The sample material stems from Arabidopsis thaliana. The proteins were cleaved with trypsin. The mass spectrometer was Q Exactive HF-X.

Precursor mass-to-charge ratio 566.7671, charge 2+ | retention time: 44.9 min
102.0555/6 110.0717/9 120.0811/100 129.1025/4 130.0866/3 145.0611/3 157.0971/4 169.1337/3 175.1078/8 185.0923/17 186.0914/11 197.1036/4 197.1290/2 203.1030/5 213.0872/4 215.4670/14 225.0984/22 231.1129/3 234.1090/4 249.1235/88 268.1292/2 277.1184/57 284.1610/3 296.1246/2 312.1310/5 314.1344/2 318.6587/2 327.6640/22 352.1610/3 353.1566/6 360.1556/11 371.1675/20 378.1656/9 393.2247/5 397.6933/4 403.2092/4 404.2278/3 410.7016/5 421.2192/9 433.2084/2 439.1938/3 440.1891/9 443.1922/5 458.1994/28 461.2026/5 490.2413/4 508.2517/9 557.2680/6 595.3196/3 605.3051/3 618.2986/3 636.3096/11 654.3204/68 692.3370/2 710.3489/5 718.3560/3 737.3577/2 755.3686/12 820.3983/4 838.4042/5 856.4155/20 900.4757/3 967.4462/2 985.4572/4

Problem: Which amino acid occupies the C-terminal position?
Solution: Alanine, symbol A.

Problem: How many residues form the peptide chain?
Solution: 11 residues long.

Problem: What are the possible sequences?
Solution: FETTPVSHSGA [0.99]

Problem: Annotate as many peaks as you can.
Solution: 120.0811 = imm(F) | 249.1235 = a2 | 654.3204 = y7 | 277.1184 = b2 | 458.1994 = y5 | 225.0984 = int(SH) | 327.6640 = y7(2+) | 371.1675 = y4 | 856.4155 = y9 | 185.0923 = int(TT-18) | 755.3686 = y8 | 360.1556 = b3-18 | 636.3096 = y7-18 | 421.2192 = int(PVSH) | 110.0717 = imm(H) | 440.1891 = y5-18 | 378.1656 = b3 | 508.2517 = int(PVSHS) | 175.1078 = int(TT-28) | 102.0555 = imm(E) | 353.1566 = y4-18 | 557.2680 = y6 | 461.2026 = b4-18 | 312.1310 = int(SHS) | 203.1030 = int(TT) | 838.4042 = y9-18 | 197.1036 = int(SH-28) | 985.4572 = y10 | 234.1090 = y3 | 169.1337 = int(PV-28) | 145.0611 = int(SG) | 284.1610 = int(PVS) | 967.4462 = y10-18 | 197.1290 = int(PV) | 737.3577 = y8-18 | 318.6587 = y7-18(2+)

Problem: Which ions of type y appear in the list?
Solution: y3, y4, y5, y6, y7, y8, y9 and y10.

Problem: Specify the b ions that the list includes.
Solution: b2 and b3.

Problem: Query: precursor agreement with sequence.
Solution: The calculated m/z equals 566.7671; accordingly, the error equals 0.0 ppm.

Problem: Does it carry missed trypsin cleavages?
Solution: Missed sites: 0.